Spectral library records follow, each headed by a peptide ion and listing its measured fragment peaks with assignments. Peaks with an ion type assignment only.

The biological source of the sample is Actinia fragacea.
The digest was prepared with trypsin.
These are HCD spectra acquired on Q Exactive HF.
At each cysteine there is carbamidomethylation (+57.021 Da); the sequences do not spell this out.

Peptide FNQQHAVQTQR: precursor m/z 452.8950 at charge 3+
BEGIN PEAKS
101.071 = 15 = immonium Q
110.071 = 33 = immonium H
120.080 = 100 = immonium F
175.118 = 13 = y1
243.107 = 4 = internal NQ
245.091 = 5 = b2-NH3
257.123 = 4 = internal QQ
262.117 = 7 = b2
404.224 = 11 = y3
420.225 = 10 = y7^2
475.249 = 5 = y8-H2O^2
475.745 = 5 = y8-NH3^2
515.251 = 5 = y4-NH3
532.282 = 19 = y4
539.278 = 8 = y9-H2O^2
539.772 = 10 = y9-NH3^2
596.792 = 9 = y10-NH3^2
605.304 = 10 = y10^2
631.349 = 18 = y5
702.385 = 22 = y6
839.443 = 18 = y7
END PEAKS
How sure: almost certain, 99%

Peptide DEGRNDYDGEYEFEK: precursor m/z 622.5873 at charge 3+
BEGIN PEAKS
102.056 = 28 = immonium E
120.081 = 16 = immonium F
129.103 = 30 = y1-H2O
130.087 = 12 = y1-NH3
136.076 = 100 = immonium Y
147.113 = 30 = y1
159.077 = 7 = internal EG-CO
187.072 = 10 = internal EG
217.082 = 51 = a2
245.077 = 23 = b2
249.124 = 6 = internal EF-CO
258.145 = 17 = y2-H2O
265.118 = 5 = internal EY-CO
276.156 = 17 = y2
277.119 = 7 = internal EF
293.113 = 15 = internal EY
302.098 = 7 = b3
344.139 = 6 = b6^2
423.224 = 39 = y3
443.200 = 16 = internal GRND
534.255 = 10 = y4-H2O
552.266 = 19 = y4
572.243 = 10 = b5
669.259 = 6 = b6-H2O
687.269 = 51 = b6
715.329 = 45 = y5
802.338 = 6 = y13-H2O^2
811.340 = 21 = y13^2
844.372 = 9 = y6
850.331 = 12 = b7
901.392 = 38 = y7
965.358 = 15 = b8
1016.418 = 26 = y8
1022.379 = 12 = b9
1151.424 = 9 = b10
END PEAKS
How sure: almost certain, 99%

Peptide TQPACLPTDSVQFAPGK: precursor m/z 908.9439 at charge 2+
BEGIN PEAKS
101.071 = 4 = immonium Q
120.080 = 4 = immonium F
129.102 = 4 = y1-H2O
133.043 = 7 = immonium C(cam)
141.102 = 7 = internal PA-CO
147.112 = 6 = y1
169.096 = 11 = internal PA
186.123 = 3 = y2-H2O
202.118 = 5 = a2
204.133 = 7 = y2
212.102 = 5 = b2-H2O
230.112 = 42 = b2
232.074 = 3 = internal AC
246.126 = 6 = internal CL-CO
274.121 = 5 = internal CL
283.175 = 4 = y3-H2O
301.185 = 62 = y3
314.133 = 5 = internal PTD
315.165 = 3 = internal SVQ
329.126 = 65 = internal PAC
372.222 = 15 = y4
398.201 = 4 = b4
442.209 = 31 = internal PACL
519.290 = 9 = y5
558.231 = 3 = b5
573.789 = 4 = y11^2
628.289 = 7 = internal PTDSVQ
647.348 = 8 = y6
653.302 = 5 = b6-H2O
671.312 = 6 = b6
794.390 = 18 = y15^2
833.447 = 10 = y8
948.470 = 3 = y9
1049.513 = 4 = y10
1128.558 = 4 = y11-H2O
1146.573 = 100 = y11
1259.655 = 14 = y12
1419.688 = 10 = y13
1490.723 = 5 = y14
1587.774 = 21 = y15
END PEAKS
How sure: almost certain, 99%